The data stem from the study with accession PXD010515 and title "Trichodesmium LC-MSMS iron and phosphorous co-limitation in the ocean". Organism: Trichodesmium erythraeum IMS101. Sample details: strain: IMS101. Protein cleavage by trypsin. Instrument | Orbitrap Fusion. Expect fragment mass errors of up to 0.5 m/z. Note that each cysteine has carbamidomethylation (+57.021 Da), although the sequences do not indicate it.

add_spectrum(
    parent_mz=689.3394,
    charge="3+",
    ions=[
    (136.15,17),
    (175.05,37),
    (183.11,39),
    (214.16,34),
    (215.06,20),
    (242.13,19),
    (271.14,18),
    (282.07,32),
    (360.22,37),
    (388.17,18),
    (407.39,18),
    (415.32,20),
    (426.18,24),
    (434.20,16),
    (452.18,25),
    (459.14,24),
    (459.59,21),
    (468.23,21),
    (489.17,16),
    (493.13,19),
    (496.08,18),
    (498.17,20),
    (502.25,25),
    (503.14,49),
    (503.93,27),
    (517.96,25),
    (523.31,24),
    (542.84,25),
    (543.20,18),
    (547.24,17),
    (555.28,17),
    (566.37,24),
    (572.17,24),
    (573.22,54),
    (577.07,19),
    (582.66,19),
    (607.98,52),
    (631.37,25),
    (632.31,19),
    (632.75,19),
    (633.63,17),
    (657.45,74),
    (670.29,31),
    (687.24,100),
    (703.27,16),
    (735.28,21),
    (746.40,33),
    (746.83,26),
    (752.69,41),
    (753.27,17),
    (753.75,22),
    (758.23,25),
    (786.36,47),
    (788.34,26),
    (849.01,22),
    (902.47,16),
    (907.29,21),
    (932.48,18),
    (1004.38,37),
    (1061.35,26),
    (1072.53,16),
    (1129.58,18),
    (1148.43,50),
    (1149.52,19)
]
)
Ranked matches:
#1 QIPIAANDNGGNDVNNVNAR (99%)
Modified residues: none
Precursor mass error: +1.3 ppm
Intensity explained: 30%
Backbone bonds with an ion: 11 of 19
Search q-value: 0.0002
Protein's organism: Trichodesmium erythraeum
Neutral mass: 2064.996 Da
Order not fixed by the main ion series: Q1-I2, P3-I4, A6-N9, G11-D13, N18-A19
Peak labels:
175.05,y1
360.22,y3
459.14,y4
573.22,y5
687.24,y6
786.36,y7
1072.53,y10
1129.58,y11
242.13,b2
452.18,b4
523.31,b5
498.17,b10++
555.28,y5-H2O
670.29,y6-NH3
434.20,b4-H2O
214.16,a2